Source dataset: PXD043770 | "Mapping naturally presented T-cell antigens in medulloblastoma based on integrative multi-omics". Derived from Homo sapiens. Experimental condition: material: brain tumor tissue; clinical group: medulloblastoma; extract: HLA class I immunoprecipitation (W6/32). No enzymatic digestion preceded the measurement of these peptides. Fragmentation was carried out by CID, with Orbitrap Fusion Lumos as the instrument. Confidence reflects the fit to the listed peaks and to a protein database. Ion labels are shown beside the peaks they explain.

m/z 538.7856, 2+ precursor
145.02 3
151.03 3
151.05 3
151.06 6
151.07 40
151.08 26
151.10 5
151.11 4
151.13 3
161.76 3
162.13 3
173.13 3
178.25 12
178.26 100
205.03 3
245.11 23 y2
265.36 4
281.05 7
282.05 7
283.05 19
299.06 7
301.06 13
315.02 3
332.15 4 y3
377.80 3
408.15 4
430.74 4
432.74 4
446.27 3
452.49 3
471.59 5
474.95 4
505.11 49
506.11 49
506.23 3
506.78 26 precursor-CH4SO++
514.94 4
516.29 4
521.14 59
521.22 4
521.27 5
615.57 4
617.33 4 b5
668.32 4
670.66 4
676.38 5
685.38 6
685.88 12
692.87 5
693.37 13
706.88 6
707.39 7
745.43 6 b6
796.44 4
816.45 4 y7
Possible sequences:
1. LM[Oxidation]EKVKSPE | probable
Mods: oxidation on M2
Mass error: -1.6 ppm
Matched intensity: 11%
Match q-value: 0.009
Organism: Homo sapiens
Observed mass: 1075.557 Da
Stretches of unproven order: L1-M2, E3-V5, P8-E9